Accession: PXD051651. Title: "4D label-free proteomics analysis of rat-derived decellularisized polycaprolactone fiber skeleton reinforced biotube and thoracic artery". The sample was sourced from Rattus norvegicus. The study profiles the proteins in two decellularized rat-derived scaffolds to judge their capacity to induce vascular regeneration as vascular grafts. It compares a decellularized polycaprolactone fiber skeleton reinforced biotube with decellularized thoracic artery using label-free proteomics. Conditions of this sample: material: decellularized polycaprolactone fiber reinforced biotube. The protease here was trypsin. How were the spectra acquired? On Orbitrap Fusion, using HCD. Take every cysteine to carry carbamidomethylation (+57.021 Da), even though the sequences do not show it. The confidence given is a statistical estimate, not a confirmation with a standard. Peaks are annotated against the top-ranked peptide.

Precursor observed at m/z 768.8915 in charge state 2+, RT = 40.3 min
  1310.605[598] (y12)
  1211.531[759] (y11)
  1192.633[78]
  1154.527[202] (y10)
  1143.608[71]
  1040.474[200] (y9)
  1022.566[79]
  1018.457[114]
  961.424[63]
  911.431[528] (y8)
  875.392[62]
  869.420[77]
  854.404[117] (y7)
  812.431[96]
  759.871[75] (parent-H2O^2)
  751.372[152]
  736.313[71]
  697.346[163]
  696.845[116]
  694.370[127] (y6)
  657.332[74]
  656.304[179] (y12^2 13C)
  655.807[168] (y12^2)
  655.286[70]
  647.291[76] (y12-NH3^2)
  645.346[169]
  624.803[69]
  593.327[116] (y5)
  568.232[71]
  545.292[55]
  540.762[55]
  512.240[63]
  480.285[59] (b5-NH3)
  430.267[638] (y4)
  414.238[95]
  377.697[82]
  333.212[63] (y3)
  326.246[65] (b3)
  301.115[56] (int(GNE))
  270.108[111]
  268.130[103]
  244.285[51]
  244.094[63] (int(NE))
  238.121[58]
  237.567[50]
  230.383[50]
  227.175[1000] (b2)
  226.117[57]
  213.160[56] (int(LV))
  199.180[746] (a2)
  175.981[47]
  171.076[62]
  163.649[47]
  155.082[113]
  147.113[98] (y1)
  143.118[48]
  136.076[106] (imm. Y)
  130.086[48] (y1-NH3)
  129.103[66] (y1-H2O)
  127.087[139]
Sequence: ILVGNEGCTYPSVK
Reliability: 99%
Alternatives: -
Elemental formula: C67H109N17O22S
Calculated monoisotopic mass: 1535.7654 Da
Error: +2.0 ppm
Share of listed intensity explained: 68%
Backbone bonds with an ion: 11 of 13
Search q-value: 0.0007
Protein: von Willebrand factor (Vwf, F1M957)
Measured neutral mass: 1535.768 Da